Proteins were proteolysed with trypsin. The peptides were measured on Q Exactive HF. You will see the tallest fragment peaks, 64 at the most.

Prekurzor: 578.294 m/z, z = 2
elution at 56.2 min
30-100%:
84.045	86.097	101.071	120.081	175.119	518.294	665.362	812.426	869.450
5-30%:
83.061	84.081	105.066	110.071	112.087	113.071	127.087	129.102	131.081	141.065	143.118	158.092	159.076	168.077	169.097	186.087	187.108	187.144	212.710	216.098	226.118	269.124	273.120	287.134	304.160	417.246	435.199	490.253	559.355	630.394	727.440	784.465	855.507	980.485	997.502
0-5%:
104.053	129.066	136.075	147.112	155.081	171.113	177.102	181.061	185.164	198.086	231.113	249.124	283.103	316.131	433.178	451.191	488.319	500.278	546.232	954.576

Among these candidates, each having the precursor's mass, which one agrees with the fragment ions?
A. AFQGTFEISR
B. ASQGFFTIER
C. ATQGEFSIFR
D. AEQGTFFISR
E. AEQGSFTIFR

Answer: B (ASQGFFTIER).

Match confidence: secure, 99%
Peak labels: {"E-H2O immonium": 84.05, "L/I immonium": 86.10, "Q immonium": 101.07, "R-NH3 immonium": 112.09, "F immonium": 120.08, "a2": 131.08, "b2-H2O": 141.07, "y1-NH3": 158.09, "b2": 159.08, "y1": 175.12, "int QG": 186.09, "int SQ-H2O": 198.09, "int SQ": 216.10, "int FT-H2O": 231.11, "int FT": 249.12, "b3-H2O": 269.12, "int SQG": 273.12, "b3": 287.13, "y2": 304.16, "y3": 417.25, "y8-H2O++": 490.25, "y4-H2O": 500.28, "y4": 518.29, "y5": 665.36, "y6": 812.43, "y7": 869.45, "y8-NH3": 980.49, "y8": 997.50}